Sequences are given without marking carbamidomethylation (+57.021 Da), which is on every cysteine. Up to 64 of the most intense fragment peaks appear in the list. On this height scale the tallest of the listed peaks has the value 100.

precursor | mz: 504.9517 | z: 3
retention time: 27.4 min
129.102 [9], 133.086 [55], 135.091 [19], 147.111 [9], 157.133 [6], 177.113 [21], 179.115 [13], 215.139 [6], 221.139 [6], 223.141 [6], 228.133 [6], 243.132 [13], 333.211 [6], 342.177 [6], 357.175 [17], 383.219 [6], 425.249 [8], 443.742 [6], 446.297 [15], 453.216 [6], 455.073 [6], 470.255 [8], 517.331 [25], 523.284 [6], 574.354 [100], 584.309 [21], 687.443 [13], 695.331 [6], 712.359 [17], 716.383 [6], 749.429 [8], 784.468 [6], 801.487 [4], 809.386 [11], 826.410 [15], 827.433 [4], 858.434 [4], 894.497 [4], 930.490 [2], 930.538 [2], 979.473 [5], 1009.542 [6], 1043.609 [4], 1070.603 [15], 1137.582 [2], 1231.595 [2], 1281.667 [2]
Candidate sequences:
- IENLNQNIGALSVK (confident)
Modified residues: none | Calculated mass: 1511.8308 Da | Bonds covered: 11 of 13 | Source protein: Probable aldo-keto reductase 2 (LOC105851146, A0A1S3DZI5) | Location: 268-281 | Precursor neutral mass: 1511.833 Da | Order taken from the database: I1-E2, S12-V13
Interpreted peaks:
129.102 [9] (y1-H2O), 133.086 [55] (unknown), 135.091 [19] (unknown), 147.111 [9] (y1), 157.133 [6] (unknown), 177.113 [21] (unknown), 179.115 [13] (unknown), 215.139 [6] (a2), 221.139 [6] (unknown), 223.141 [6] (unknown), 228.133 [6] (int(NL)), 243.132 [13] (b2), 333.211 [6] (y3), 342.177 [6] (int(NLN)), 357.175 [17] (b3), 383.219 [6] (unknown), 425.249 [8] (unknown), 443.742 [6] (unknown), 446.297 [15] (y4), 453.216 [6] (unknown), 455.073 [6] (unknown), 470.255 [8] (b4), 517.331 [25] (y5), 523.284 [6] (unknown), 574.354 [100] (y6), 584.309 [21] (b5), 687.443 [13] (y7), 695.331 [6] (b6-NH3), 712.359 [17] (b6), 716.383 [6] (unknown), 749.429 [8] (unknown), 784.468 [6] (y8-NH3), 801.487 [4] (y8), 809.386 [11] (b7-NH3), 826.410 [15] (b7), 827.433 [4] (unknown), 858.434 [4] (unknown), 894.497 [4] (unknown), 930.490 [2] (unknown), 930.538 [2] (unknown), 979.473 [5] (b9-NH3), 1009.542 [6] (unknown), 1043.609 [4] (unknown), 1070.603 [15] (unknown), 1137.582 [2] (unknown), 1231.595 [2] (unknown), 1281.667 [2] (unknown)

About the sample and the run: Sampled organism(s): Cicer arietinum. The peptides come from proteins digested with trypsin. The instrument was TripleTOF 6600.